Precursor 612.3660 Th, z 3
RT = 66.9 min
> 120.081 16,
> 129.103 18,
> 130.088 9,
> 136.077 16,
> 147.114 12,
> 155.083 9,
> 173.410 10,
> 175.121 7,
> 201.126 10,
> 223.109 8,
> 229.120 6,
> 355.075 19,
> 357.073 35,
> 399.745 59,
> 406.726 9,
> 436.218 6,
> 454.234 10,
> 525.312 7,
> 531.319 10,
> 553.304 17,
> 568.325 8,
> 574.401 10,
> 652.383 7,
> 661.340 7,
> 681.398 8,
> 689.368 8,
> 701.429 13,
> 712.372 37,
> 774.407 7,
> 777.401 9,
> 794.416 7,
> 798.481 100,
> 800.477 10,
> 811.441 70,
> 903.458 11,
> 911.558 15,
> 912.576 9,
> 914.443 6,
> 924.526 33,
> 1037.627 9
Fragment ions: [(147.114, "y1"), (531.319, "y5"), (701.429, "y7"), (798.481, "y8"), (399.745, "y8 2+"), (911.558, "y9"), (712.372, "b7"), (811.441, "b8"), (924.526, "b9"), (681.398, "b14 2+"), (129.103, "y1-H2O"), (130.088, "y1-NH3"), (794.416, "b8-NH3"), (155.083, "int PG"), (201.126, "int EV-CO"), (229.120, "int EV"), (454.234, "int PGIGE"), (553.304, "int PENVI")]
Assignment: SGVKPENVIIPGIGEVVK
P(correct): 0.90
Chemical formula: C83H143N21O25 | Error: +10.8 ppm | Share of listed intensity explained: 65% | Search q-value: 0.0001 | Observed mass: 1834.076 Da | Stretches of unproven order: S1-N7, G12-I13, E15-V17

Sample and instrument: Enzymatic digestion was performed using trypsin. Fragmentation was carried out by HCD, with Orbitrap Fusion as the instrument.